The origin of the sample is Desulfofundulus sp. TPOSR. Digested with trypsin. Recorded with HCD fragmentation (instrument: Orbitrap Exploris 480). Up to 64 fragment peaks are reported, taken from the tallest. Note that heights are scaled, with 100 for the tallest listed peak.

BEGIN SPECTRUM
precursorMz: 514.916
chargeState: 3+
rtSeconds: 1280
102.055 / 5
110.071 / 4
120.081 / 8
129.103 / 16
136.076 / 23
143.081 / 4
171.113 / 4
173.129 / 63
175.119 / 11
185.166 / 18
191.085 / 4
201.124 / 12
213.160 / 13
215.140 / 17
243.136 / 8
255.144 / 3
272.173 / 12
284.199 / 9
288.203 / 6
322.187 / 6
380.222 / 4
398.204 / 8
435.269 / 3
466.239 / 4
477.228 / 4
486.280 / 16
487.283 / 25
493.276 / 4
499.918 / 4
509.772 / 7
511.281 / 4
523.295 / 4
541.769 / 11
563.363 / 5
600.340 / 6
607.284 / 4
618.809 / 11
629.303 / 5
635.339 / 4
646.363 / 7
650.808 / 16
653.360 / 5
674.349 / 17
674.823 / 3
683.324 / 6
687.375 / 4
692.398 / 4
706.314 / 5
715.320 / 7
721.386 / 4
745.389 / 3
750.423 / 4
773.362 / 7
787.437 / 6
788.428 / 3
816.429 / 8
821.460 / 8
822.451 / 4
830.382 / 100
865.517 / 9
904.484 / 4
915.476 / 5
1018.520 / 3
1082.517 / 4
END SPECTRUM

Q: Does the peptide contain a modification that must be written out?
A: Yes, this peptide has oxidation on M6.

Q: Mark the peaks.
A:
y1 175.119
y2 322.187
y3 435.269
y4 563.363
y5 692.398
y6 821.460
y8 1082.517
y8²⁺ 541.769
y9²⁺ 607.284
y10²⁺ 650.808
y11²⁺ 715.320
b2 243.136
y7-CH4SO 904.484
y8-CH4SO²⁺ 509.772
y11-CH4SO²⁺ 683.324
y11-H2O²⁺ 706.314
a2 215.140
immonium E 102.055
immonium F 120.081

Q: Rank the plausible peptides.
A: IESMNM(ox)EEKIFR, probability 0.98

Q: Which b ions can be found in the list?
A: b2.